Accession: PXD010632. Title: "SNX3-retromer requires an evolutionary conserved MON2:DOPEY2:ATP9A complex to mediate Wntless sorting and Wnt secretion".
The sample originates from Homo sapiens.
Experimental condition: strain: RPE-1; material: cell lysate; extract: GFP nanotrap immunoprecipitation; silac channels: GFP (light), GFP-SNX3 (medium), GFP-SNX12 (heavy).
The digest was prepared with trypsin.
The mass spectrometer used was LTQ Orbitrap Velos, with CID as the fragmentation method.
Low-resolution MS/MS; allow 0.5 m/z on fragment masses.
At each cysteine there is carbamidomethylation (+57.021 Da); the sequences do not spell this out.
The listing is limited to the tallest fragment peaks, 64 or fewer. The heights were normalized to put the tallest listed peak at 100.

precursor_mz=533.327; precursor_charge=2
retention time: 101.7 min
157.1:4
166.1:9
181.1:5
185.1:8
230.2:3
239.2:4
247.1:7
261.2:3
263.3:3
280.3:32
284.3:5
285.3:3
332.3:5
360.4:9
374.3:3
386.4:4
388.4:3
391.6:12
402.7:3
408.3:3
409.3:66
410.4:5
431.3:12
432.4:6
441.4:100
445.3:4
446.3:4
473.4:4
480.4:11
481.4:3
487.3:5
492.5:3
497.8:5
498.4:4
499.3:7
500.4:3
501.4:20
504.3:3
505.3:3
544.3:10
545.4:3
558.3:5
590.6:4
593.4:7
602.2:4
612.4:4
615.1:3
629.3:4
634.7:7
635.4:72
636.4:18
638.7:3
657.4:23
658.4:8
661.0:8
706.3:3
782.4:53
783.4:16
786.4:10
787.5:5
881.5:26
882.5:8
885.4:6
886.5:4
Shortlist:
* ALVM[Oxidation]LLEVR[Label:13C(6)], 0.99
Formula: C41[13C]6H86N12O13S
Intensity explained: 72%
Cleavages seen: 8 of 8
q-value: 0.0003
Stretches of unproven order: none
Matched peaks: y7^2 (441.4) | y5 (635.4) | y3 (409.3) | y6 (782.4) | y2 (280.3) | y7 (881.5) | b6 (657.4) | y5 13C (636.4) | y6 13C (783.4) | b4 (431.3) | y6^2 (391.6) | b7 (786.4) | b5 (544.3) | b6 13C (658.4) | b2 (185.1) | y7 13C (882.5) | b3 (284.3) | y1 (181.1) | y8^2 (497.8) | y3 13C (410.4) | b7 13C (787.5) | a2 (157.1) | y2-17 (263.3) | y4-18 (504.3) | b5 13C (545.4)